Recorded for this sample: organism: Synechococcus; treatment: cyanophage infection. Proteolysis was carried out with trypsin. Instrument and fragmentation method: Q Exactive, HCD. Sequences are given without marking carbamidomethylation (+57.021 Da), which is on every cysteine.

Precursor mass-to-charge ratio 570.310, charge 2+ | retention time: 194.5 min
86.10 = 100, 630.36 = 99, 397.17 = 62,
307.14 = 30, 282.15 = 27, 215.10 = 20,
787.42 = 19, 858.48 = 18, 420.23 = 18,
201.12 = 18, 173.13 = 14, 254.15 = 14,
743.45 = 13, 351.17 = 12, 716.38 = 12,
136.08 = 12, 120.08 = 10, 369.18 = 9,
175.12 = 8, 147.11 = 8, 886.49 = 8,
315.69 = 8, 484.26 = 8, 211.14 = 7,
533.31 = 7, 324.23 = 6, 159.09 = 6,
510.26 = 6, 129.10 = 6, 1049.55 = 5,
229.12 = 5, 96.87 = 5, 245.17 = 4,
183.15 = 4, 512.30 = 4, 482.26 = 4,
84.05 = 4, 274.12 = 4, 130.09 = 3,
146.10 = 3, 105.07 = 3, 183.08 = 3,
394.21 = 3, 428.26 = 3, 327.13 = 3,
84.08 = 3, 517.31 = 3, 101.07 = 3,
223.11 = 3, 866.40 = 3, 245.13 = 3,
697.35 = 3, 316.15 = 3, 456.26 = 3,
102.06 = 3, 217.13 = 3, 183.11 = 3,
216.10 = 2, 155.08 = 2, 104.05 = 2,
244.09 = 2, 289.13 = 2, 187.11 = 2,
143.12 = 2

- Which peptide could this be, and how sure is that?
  {"[-17.0265]-QAVDLPLLCK": "secure, 99%"}

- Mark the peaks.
  imm L/I at 86.10 | y5 at 630.36 | b4 at 397.17 | y2 at 307.14 | b3 at 282.15 | int(VD) at 215.10 | y7 at 858.48 | y3 at 420.23 | int(DL-28) at 201.12 | a3 at 254.15 | y6 at 743.45 | a4 at 369.18 | y1 at 147.11 | y5^2+ at 315.69 | int(PLLC) at 484.26 | int(LP) at 211.14 | y4 at 533.31 | int(LPL) at 324.23 | b5 at 510.26 | y1-18 at 129.10 | int(DL) at 229.12 | int(LP-28) at 183.15 | a5 at 482.26 | a1 at 84.05 | int(LC) at 274.12 | y1-17 at 130.09 | b2 at 183.08 | imm K-17 at 84.08 | imm Q at 101.07 | a2 at 155.08 | y2-18 at 289.13 | int(VD-28) at 187.11

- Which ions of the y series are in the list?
  y1, y2, y3, y4, y5, y6 and y7.

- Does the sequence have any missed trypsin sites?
  No, none.

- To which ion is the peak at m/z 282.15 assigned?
  At m/z 282.15 the ion is b3, which denotes the first 3 residues (QAV), charge 1+.